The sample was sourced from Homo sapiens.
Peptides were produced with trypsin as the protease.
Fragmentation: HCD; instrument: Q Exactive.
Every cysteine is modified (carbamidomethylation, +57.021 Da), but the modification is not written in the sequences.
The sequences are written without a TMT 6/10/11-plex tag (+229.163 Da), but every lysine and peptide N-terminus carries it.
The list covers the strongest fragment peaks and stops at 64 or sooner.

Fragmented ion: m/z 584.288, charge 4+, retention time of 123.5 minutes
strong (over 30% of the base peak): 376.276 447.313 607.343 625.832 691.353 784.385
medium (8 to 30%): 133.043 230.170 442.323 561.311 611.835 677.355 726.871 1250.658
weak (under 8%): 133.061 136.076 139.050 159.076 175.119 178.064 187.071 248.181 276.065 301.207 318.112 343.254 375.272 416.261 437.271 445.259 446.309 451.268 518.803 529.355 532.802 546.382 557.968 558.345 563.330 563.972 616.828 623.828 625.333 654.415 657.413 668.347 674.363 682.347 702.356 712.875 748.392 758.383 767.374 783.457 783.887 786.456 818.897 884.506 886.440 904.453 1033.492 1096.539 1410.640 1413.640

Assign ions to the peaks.
m/z 376.276: y(1)
m/z 447.313: y(2)
m/z 607.343: y(3)
m/z 767.374: y(4)
m/z 301.207: b(1)
m/z 451.268: b(6) 2+
m/z 532.802: b(7) 2+
m/z 561.311: b(8) 2+
m/z 1250.658: b(9)
m/z 625.832: b(9) 2+
m/z 691.353: b(10) 2+
m/z 726.871: b(11) 2+
m/z 784.385: b(12) 2+
m/z 654.415: b(4)-NH3
m/z 783.457: b(5)-NH3
m/z 884.506: b(6)-NH3
m/z 616.828: b(9)-H2O 2+
m/z 682.347: b(10)-H2O 2+
m/z 159.076: int GE-CO
m/z 187.071: int GE
m/z 276.065: int DC
m/z 318.112: int GEM
m/z 133.043: immonium C(cam)
m/z 136.076: immonium Y
m/z 230.170: whole tag

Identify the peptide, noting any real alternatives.
ATLRETYGEMADCCAK
Conf.: 99%

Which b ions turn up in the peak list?
b1, b6, b7, b8, b9, b10, b11 and b12.

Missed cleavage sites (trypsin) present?
It contains 1, located after R4.

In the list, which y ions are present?
y1, y2, y3 and y4.

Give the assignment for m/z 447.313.
m/z 447.313 = y(2); the last 2 residues (AK), charge 1+.